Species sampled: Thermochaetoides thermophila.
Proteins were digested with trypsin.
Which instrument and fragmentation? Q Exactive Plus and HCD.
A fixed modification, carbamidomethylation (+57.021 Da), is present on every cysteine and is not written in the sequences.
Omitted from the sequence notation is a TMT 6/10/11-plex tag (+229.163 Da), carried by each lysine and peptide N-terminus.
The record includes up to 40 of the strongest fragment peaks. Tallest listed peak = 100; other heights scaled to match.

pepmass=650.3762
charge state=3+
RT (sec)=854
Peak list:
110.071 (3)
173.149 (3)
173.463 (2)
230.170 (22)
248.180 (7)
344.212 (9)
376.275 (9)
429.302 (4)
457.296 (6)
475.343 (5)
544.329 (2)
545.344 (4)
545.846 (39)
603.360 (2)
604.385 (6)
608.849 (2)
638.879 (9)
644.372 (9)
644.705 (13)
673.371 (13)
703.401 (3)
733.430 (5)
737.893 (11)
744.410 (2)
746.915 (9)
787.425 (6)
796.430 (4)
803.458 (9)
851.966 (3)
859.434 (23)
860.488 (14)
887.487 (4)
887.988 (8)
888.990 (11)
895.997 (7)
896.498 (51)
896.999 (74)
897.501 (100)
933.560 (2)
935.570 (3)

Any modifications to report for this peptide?
No.

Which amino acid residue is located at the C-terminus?
Lysine, written K.

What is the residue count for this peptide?
11 residues long.

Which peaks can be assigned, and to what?
intact tag (230.170), b(1) (344.212), y(1) (376.275), a(2) (429.302), b(2) (457.296), y(2) (475.343), b(3) (544.329), y(5)++ (545.846), y(6)++ (603.360), y(3) (604.385), b(7)++ (608.849), y(7)++ (638.879), precursor-H2O+++ (644.372), precursor-NH3+++ (644.705), b(4) (673.371), y(8)++ (703.401), y(4) (733.430), b(9)++ (737.893), b(5) (744.410), y(9)++ (746.915), b(10)++ (787.425), y(10)++ (803.458), b(6) (859.434)

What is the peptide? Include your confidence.
NLSEADKEEVK
Estimated confidence: secure, 99%

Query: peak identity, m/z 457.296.
m/z 457.296: b(2), the first 2 residues (NL), charge 1+.